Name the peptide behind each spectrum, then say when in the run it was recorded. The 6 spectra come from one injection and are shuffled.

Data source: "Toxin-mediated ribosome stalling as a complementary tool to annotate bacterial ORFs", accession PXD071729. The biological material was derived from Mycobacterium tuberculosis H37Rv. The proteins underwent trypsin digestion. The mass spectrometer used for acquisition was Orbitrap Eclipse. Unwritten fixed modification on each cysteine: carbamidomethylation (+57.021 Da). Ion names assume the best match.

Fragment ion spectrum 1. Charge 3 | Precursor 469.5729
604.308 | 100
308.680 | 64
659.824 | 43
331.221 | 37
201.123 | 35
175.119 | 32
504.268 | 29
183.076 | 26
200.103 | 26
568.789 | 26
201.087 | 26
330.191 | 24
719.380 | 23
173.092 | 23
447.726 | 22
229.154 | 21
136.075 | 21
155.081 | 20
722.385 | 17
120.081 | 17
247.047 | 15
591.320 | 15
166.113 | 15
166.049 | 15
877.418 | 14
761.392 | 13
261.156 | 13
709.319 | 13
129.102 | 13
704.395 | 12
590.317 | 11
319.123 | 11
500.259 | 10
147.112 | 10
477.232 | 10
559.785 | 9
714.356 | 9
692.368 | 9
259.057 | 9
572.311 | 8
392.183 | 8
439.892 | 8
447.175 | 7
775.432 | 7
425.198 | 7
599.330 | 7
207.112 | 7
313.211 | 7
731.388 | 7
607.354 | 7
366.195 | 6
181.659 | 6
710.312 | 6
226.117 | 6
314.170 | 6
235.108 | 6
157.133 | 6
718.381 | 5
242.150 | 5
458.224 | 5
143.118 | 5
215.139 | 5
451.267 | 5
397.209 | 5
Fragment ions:
136.075,immonium Y
166.113,y2++
173.092,internal-AE-CO
175.119,y1
183.076,b2-NH3
200.103,b2
201.087,internal-AE
308.680,y5++
313.211,y2-H2O
314.170,internal-AEI
331.221,y2
366.195,y6++
392.183,internal-IYD
447.726,y7++
477.232,internal-AEIY
500.259,y4-NH3
504.268,y8++
559.785,y9-H2O++
568.789,y9++
599.330,y5-NH3
604.308,y10++
659.824,y11-NH3++
714.356,y6-NH3
731.388,y6
877.418,y7-NH3
Leading candidate: AQAEIYDVADRR (secure, 99%)
RT: 51.6 min

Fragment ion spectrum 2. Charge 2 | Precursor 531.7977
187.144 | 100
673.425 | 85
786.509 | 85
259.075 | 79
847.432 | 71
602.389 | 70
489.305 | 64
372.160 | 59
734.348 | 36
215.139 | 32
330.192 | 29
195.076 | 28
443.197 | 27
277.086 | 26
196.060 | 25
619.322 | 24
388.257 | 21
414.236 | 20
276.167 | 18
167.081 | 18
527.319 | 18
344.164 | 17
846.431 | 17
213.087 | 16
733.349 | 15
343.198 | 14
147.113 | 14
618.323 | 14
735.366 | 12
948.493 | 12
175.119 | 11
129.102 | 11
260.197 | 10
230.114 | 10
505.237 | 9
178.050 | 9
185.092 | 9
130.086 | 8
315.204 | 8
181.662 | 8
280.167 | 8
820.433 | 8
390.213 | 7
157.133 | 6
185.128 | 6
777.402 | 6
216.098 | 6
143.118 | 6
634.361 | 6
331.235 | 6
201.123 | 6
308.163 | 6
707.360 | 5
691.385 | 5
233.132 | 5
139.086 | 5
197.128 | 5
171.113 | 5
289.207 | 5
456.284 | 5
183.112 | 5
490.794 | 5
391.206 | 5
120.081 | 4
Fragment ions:
129.102,y1-H2O
130.086,y1-NH3
147.113,y1
157.133,internal-LA-CO
185.128,internal-LA
213.087,b2-CH4SO
230.114,internal-TGA
259.075,b2-H2O
260.197,y2
277.086,b2
331.235,y3
343.198,internal-AITG
372.160,b3-H2O
388.257,y4
443.197,b4-H2O
489.305,y5
602.389,y6
673.425,y7
786.509,y8
Leading candidate: EM[Oxidation]LAITGAIK (secure, 99%)
Likely co-fragmented peptide: TLLDIDNTR, 2+, precursor 530.79. Ions: y1 175.119, b2 215.139, y2 276.167, y3 390.213, y4 505.237, y5 618.323, y6 733.349, y7 846.431
RT: 67.4 min

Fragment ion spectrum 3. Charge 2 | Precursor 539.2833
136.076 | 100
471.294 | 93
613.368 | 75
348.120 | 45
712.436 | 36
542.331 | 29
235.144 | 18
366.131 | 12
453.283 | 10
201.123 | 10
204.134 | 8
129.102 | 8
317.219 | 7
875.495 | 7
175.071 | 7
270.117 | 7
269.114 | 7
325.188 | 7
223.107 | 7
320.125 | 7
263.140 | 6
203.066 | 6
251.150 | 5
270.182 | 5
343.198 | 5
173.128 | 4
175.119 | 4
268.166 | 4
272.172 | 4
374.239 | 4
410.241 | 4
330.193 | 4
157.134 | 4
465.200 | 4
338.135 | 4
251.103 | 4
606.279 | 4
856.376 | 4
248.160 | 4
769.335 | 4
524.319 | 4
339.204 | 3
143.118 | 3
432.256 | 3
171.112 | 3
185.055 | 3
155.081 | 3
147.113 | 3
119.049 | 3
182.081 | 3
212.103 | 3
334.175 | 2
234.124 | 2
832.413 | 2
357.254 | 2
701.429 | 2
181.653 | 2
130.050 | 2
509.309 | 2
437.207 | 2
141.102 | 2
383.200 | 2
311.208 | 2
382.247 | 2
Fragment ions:
129.102,y1-H2O
136.076,immonium Y
143.118,internal-VA-CO
147.113,y1
155.081,internal-PG
171.112,internal-VA
175.071,a2
185.055,b2-H2O
203.066,b2
204.134,y2
223.107,internal-SY-CO
235.144,internal-YV-CO
251.103,internal-SY
263.140,internal-YV
268.166,internal-PGL
317.219,y3
325.188,internal-PGLG
334.175,internal-YVA
338.135,a3
339.204,internal-VAAP
348.120,b3-H2O
366.131,b3
374.239,y4
437.207,a4
465.200,b4
471.294,y5
542.331,y6
613.368,y7
712.436,y8
875.495,y9
Leading candidate: DSYVAAPGLGK (secure, 99%)
RT: 55.0 min

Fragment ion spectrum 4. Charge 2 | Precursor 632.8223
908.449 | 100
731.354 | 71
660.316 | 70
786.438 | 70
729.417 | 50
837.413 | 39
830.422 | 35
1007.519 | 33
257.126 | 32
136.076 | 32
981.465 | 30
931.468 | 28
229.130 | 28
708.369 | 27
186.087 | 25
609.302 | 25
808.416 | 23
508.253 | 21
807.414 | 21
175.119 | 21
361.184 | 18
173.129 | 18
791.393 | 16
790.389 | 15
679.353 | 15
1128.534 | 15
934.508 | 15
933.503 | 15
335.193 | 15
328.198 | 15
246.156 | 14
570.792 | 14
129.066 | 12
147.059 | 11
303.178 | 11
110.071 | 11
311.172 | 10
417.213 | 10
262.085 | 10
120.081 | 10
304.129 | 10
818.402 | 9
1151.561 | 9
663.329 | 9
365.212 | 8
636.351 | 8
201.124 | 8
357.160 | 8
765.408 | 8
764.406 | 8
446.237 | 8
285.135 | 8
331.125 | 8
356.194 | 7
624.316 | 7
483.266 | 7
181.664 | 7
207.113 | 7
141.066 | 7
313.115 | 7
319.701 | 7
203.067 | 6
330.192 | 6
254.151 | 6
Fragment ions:
136.076,immonium Y
175.119,y1
303.178,y2
417.213,b4-H2O
624.316,precursor-NH3++
660.316,y5
731.354,y6
830.422,y7
931.468,y8
1151.561,y10
Leading candidate: LGYTVAPMEQR (secure, 99%)
Likely co-fragmented peptide: AGGAVAEVYAEAR, 2+, precursor 632.32. Ions: b2 129.066, b3 186.087, y2 246.156, b4 257.126, b5 356.194, y4 446.237, y5 609.302, y6 708.369, b9 818.402, y7 837.413, y8 908.449, y9 1007.519
RT: 62.7 min

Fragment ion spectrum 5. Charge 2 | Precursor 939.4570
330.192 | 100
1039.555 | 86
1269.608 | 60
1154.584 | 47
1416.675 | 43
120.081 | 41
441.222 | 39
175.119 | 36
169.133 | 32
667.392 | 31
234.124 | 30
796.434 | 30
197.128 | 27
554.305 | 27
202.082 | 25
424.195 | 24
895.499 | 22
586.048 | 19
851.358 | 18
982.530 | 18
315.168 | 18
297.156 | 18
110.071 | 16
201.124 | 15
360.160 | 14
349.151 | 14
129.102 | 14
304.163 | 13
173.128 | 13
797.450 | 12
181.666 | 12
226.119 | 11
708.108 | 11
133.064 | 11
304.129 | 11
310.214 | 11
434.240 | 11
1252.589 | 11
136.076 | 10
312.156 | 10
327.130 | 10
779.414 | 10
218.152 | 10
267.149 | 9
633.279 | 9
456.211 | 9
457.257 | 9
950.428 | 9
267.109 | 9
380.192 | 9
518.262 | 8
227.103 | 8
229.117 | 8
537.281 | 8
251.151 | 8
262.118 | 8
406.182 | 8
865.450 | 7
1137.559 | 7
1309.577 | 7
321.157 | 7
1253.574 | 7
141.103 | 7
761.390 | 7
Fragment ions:
110.071,immonium H
120.081,immonium F
173.128,a2
175.119,y1
201.124,b2
202.082,internal-SN
229.117,internal-VE
234.124,internal-NF-CO
251.151,internal-LH
262.118,internal-NF
267.109,internal-HE
297.156,b3-H2O
304.163,y2
315.168,b3
349.151,internal-SNF
380.192,internal-LHE
424.195,y3-NH3
441.222,y3
537.281,y4-NH3
554.305,y4
667.392,y5
779.414,y6-NH3
796.434,y6
895.499,y7
982.530,y8
1039.555,y9
1137.559,y10-NH3
1154.584,y10
1252.589,y11-NH3
1269.608,y11
1416.675,y12
Leading candidate: LSNFFDDGSVELLHER (secure, 99%)
Likely co-fragmented peptide: DGSPVIMDLVSMDNADAK, 2+, precursor 939.44. Ions: y2 218.152, b5 456.211, y5 518.262, y8 851.358, y9 950.428, y12 1309.577
RT: 104.4 min

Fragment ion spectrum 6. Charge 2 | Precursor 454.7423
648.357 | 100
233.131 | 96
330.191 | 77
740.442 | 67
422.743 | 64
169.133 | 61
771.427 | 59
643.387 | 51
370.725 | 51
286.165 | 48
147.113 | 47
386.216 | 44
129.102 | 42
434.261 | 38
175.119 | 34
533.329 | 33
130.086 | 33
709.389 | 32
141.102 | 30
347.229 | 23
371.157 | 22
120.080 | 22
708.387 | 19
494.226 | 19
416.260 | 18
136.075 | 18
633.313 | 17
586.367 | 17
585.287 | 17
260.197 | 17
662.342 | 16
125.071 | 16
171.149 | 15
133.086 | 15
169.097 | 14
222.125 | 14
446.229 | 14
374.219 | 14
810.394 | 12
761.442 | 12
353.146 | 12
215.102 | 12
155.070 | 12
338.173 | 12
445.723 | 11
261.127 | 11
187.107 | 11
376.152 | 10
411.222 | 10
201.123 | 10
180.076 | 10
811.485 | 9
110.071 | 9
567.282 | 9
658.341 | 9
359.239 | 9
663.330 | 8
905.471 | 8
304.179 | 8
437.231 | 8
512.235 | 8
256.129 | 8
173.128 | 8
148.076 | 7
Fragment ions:
129.102,y1-H2O
130.086,y1-NH3
147.113,y1
233.131,a2
260.197,y2
261.127,b2
347.229,y3
376.152,b3
411.222,b4-CH4SO
422.743,precursor-CH4SO++
434.261,y4
446.229,precursor-NH3++
533.329,y5
585.287,b6-CH4SO
648.357,y6
761.442,y7
Leading candidate: M[Oxidation]IDVSSIK (secure, 99%)
RT: 50.9 min